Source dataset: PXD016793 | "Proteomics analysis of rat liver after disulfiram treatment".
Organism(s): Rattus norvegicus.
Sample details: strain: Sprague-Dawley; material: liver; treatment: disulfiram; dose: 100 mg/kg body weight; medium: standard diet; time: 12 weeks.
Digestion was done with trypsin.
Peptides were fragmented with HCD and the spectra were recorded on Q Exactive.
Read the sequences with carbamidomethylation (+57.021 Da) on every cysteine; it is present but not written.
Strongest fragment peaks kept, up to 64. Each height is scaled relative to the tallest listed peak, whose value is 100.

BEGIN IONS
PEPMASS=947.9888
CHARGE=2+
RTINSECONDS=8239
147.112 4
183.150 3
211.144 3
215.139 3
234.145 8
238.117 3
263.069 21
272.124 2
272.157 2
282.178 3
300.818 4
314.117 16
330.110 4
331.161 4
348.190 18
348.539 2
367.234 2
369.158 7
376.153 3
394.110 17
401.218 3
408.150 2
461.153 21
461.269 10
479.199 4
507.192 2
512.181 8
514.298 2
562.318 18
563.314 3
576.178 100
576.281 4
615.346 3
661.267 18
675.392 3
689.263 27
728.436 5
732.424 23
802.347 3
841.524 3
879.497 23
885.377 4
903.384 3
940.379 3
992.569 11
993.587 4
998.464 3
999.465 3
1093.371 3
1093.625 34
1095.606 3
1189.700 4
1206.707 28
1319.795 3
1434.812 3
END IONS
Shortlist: {"[-17.0265]-QAMM[+15.9949]DIITLFGLTINSK": "55%", "[-17.0265]-QAM[+15.9949]MDIITLFGLTINSK": "45%"}
Localization is not certain.
Source protein: Carnitine O-palmitoyltransferase 1, liver isoform (Cpt1a, P32198) | Protein's organism: Rattus norvegicus
Fragment ions, taking the likeliest candidate: 147.112 y1, 215.139 int IT, 234.145 y2, 263.069 int M[+15.9949]D, 314.117 b3, 331.161 y3-NH3, 348.190 y3, 376.153 int M[+15.9949]DI, 394.110 int MM[+15.9949]D, 461.153 b4, 461.269 y4, 507.192 int MM[+15.9949]DI, 512.181 b5-CH4SO, 562.318 y5, 576.178 b5, 661.267 a6, 689.263 b6, 732.424 y7, 802.347 b7, 879.497 y8, 885.377 b8-H2O, 992.569 y9, 998.464 b9-H2O, 999.465 b9-H2O iso1, 1093.625 y10, 1206.707 y11, 1319.795 y12, 1434.812 y13